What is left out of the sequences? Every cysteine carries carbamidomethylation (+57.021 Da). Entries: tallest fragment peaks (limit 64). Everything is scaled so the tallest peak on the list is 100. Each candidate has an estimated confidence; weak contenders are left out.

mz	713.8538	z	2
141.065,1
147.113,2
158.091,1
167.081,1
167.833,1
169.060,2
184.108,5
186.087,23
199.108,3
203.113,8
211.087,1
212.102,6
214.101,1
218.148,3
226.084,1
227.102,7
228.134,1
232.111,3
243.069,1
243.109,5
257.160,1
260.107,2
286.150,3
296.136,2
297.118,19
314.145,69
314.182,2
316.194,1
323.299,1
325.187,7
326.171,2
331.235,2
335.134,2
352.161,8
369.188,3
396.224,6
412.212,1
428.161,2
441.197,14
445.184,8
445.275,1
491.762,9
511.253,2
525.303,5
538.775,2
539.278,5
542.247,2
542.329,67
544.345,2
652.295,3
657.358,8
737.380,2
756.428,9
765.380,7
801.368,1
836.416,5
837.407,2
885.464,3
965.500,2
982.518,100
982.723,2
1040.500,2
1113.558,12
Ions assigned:
y9	982.518
b3	314.145
y5	542.329
b2	186.087
b3-NH3	297.118
int. PEVD	441.197
y10	1113.558
y7	756.428
y9++	491.762
b4	445.184
y6	657.358
int. PNL	325.187
int. PE	227.102
int. PN	212.102
int. PNLA	396.224
y5-NH3	525.303
int. PN-CO	184.108
int. NQ	243.109
a3	286.150
int. PEVDPN	652.295
int. QM-CO	232.111
y2	218.148
int. PE-CO	199.108
y8	885.464
b2-NH3	169.060
y9-NH3	965.500
b4-NH3	428.161
b3-H2O	296.136
int. QM	260.107
y1	147.113
int. PEV	326.171
y3	331.235
y4	445.275
a2	158.091
int. NL	228.134
Assignment: ANQMPEVDPNLAK
How sure: confident
Alternatives: none close
Backbone bonds with an ion: 11 of 12
From protein: Peptidase C39-like domain-containing protein (B9G79_13360, A0A1Z3NAL1)
Protein's organism: Bdellovibrio bacteriovorus
Observed mass: 1425.693 Da

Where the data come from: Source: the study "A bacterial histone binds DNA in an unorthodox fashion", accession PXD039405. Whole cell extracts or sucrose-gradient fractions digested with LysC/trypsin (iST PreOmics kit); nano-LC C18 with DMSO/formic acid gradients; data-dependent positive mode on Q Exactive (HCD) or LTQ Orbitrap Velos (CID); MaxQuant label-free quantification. The sample: organism: Bdellovibrio bacteriovorus; material: cells; extract: whole cell extract; method: Q Exactive, HCD, 120 min gradient. Protein cleavage by trypsin. The fragments were produced by HCD.